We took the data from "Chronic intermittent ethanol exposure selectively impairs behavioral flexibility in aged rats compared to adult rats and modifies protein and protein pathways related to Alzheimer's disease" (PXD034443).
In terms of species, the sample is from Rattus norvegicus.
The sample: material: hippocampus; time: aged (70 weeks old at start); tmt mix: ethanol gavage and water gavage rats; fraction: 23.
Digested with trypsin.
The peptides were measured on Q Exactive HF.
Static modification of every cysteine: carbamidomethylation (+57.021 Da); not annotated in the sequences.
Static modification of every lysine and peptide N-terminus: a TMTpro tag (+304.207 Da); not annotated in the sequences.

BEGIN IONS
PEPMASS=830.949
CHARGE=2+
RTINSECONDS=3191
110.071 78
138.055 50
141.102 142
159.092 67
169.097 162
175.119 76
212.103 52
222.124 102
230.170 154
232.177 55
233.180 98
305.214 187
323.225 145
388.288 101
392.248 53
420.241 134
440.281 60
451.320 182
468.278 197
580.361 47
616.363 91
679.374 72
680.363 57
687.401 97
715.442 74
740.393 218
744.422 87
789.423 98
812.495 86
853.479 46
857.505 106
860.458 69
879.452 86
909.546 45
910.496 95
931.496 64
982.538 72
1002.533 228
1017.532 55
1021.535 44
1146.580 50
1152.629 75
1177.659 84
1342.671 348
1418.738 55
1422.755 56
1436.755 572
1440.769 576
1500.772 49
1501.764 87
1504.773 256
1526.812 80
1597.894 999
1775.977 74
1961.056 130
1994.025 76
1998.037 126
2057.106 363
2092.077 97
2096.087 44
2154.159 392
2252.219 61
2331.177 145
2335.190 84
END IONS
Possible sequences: {"DM(ox)LAGICEK": 0.90}
Mods: oxidation on M2
Chemical formula: C58[13C]14H123N13[15N]4O22S2
Intensity explained: 18%
Backbone bonds with an ion: 7 of 8
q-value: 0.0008
Protein match: Regulator of G-protein signaling 14 (Rgs14, O08773)
Location: 324-332
Fragment matches: y_1 451.320 | y_2 580.361 | y_3 740.393 | y_4 853.479 | y_5 910.496 | b_1 420.241 | b_3 680.363 | y_8-CH4SO 1177.659 | b_3-CH4SO 616.363 | b_4-CH4SO 687.401 | b_5-CH4SO 744.422 | b_6-CH4SO 857.505 | b_7-CH4SO 1017.532 | b_8-CH4SO 1146.580 | a_1 392.248 | tag ion 305.214